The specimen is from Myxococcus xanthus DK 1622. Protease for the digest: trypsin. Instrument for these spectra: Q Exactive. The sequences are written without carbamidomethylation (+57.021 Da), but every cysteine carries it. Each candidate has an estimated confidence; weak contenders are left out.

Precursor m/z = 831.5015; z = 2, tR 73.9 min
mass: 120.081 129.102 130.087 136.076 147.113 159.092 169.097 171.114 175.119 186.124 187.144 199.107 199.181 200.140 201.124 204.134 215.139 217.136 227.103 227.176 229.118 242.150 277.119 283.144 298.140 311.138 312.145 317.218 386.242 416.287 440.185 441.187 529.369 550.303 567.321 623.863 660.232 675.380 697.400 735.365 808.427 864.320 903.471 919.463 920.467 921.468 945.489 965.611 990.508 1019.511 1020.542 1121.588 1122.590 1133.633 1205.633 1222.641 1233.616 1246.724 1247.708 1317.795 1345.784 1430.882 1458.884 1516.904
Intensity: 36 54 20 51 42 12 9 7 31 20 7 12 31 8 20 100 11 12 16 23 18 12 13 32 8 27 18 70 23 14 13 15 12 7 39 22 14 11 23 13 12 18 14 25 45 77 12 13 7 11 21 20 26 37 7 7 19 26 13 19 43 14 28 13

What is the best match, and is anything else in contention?
ILQEGRPPLELVLGK
Match probability: 99%
Alternatives: none

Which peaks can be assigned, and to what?
147.11 [y(1)], 204.13 [y(2)], 317.22 [y(3)], 416.29 [y(4)], 529.37 [y(5)], 965.61 [y(9)], 227.18 [b(2)], 697.40 [b(6)], 1133.63 [b(10)], 567.32 [b(10)++], 1246.72 [b(11)], 623.86 [b(11)++], 1345.78 [b(12)], 129.10 [y(1)-H2O], 130.09 [y(1)-NH3], 186.12 [y(2)-H2O], 199.18 [a(2)], 1317.80 [a(12)]